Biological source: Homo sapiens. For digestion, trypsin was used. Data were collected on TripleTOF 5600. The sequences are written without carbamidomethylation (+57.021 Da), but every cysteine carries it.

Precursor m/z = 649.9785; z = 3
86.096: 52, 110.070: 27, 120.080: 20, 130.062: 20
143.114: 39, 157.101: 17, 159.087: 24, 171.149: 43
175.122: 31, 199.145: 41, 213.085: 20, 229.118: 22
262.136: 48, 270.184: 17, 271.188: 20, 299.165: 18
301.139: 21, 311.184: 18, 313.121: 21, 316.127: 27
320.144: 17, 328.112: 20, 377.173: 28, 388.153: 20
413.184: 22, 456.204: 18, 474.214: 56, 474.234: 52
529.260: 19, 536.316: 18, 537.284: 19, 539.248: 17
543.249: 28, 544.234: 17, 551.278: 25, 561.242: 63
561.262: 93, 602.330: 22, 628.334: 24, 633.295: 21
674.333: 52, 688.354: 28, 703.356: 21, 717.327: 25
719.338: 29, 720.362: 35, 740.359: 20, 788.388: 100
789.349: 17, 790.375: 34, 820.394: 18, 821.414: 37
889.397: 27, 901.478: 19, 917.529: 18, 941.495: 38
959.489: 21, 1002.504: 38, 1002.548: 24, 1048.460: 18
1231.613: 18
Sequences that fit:
1) VVAEGFDSANGINISPDDK	0.99
PTMs: none | Intensity explained: 34% | Protein match: Serum paraoxonase/arylesterase 2 (PON2, Q15165) | Taxon: Homo sapiens | Residues the ladder does not order: E4-G11, D18-K19
Fragment annotation: y2 = 262.136 | y3 = 377.173 | y4 = 474.214 | y5 = 561.242 | y6 = 674.333 | y7 = 788.388 | y8 = 901.478 | b2 = 199.145 | b3 = 270.184 | y4-H2O = 456.204 | y5-H2O = 543.249 | y5-NH3 = 544.234 | a2 = 171.149 | imm(L/I) = 86.096 | imm(F) = 120.080